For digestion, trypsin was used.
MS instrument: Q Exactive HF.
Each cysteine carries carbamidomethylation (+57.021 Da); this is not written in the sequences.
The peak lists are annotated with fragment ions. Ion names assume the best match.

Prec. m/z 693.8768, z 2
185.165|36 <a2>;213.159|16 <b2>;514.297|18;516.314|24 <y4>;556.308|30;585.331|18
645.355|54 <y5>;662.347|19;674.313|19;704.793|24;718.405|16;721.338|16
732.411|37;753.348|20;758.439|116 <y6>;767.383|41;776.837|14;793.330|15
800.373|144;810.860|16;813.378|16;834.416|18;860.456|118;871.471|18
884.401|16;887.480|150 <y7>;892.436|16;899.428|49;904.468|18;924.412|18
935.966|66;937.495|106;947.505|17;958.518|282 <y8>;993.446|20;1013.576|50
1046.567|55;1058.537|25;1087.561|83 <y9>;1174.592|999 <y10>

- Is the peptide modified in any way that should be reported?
  No, nothing to report.

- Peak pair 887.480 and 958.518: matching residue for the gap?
  Measured gap 71.038 versus residue mass 71.037: a match to alanine (A).

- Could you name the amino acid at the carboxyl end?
  It is arginine (R).

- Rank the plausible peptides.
    LVSEAELEEVLR: very strong

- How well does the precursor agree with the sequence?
  The computed m/z is 693.8774; the error is therefore -0.8 ppm.

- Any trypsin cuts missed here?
  No missed cleavages.

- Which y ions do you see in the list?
  y4, y5, y6, y7, y8, y9 and y10.

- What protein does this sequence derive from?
  Clp ATPase C-terminal domain-containing protein (PPAR00522_LOCUS21883, A0A7S0VM34, Polytomella parva), residues 762 to 773.